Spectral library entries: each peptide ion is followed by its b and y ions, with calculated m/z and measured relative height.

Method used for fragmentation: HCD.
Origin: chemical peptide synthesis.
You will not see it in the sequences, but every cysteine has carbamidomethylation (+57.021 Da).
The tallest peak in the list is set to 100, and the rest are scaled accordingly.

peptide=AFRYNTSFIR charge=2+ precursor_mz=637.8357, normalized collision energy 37
(175.119, 100%) y(1)
(219.113, 26%) b(2)
(288.203, 7%) y(2)
(375.214, 19%) b(3)
(377.188, 2%) b(6)++
(435.271, 7%) y(3)
(522.303, 14%) y(4)
(528.783, 9%) y(8)++
(602.317, 5%) y(9)++
(623.351, 21%) y(5)
(652.320, 7%) b(5)
(737.394, 40%) y(6)
(753.368, 7%) b(6)
(840.400, 28%) b(7)
(900.457, 70%) y(7)
(987.468, 40%) b(8)
(1100.552, 9%) b(9)

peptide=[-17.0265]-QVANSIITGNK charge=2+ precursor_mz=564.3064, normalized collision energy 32
(147.113, 16%) y(1)
(211.108, 6%) b(2)
(261.156, 12%) y(2)
(266.658, 1%) y(5)++
(282.145, 16%) b(3)
(318.177, 36%) y(3)
(396.188, 18%) b(4)
(419.225, 91%) y(4)
(423.738, 1%) y(8)++
(483.220, 35%) b(5)
(532.309, 100%) y(5)
(596.304, 4%) b(6)
(645.393, 38%) y(6)
(732.425, 50%) y(7)
(846.468, 15%) y(8)
(917.505, 5%) y(9)

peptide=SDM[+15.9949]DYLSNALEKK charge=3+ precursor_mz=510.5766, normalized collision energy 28
(147.113, 10%) y(1)
(203.066, 31%) b(2)
(259.171, 3%) y(4)++
(275.208, 23%) y(2)
(294.689, 4%) y(5)++
(350.102, 6%) b(3)
(351.711, 8%) y(6)++
(395.227, 17%) y(7)++
(404.250, 11%) y(3)
(451.769, 18%) y(8)++
(465.129, 12%) b(4)
(517.334, 27%) y(4)
(533.301, 26%) y(9)++
(588.372, 20%) y(5)
(590.814, 50%) y(10)++
(628.192, 27%) b(5)
(664.332, 100%) y(11)++
(702.414, 20%) y(6)
(721.845, 33%) y(12)++
(741.276, 10%) b(6)
(789.446, 45%) y(7)
(828.308, 3%) b(7)
(902.531, 12%) y(8)
(942.351, 1%) b(8)
(1013.388, 3%) b(9)
(1065.594, 4%) y(9)
(1180.621, 2%) y(10)

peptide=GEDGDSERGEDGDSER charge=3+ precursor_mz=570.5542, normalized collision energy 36
(175.119, 19%) y(1)
(187.071, 33%) b(2)
(302.098, 5%) b(3)
(304.162, 3%) y(2)
(391.194, 38%) y(3)
(506.221, 2%) y(4)
(510.721, 10%) y(9)++
(563.242, 35%) y(5)
(575.242, 7%) y(10)++
(618.758, 68%) y(11)++
(676.271, 16%) y(12)++
(678.269, 13%) y(6)
(704.782, 78%) y(13)++
(762.296, 100%) y(14)++
(807.312, 3%) y(7)
(846.322, 16%) b(8)
(864.333, 14%) y(8)

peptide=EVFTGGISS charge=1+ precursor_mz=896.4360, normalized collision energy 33
(193.082, 33%) y(2)
(229.118, 100%) b(2)
(376.187, 36%) b(3)
(420.209, 6%) y(5)
(477.234, 20%) b(4)
(521.257, 19%) y(6)
(534.256, 8%) b(5)
(591.277, 61%) b(6)
(668.325, 14%) y(7)
(704.361, 18%) b(7)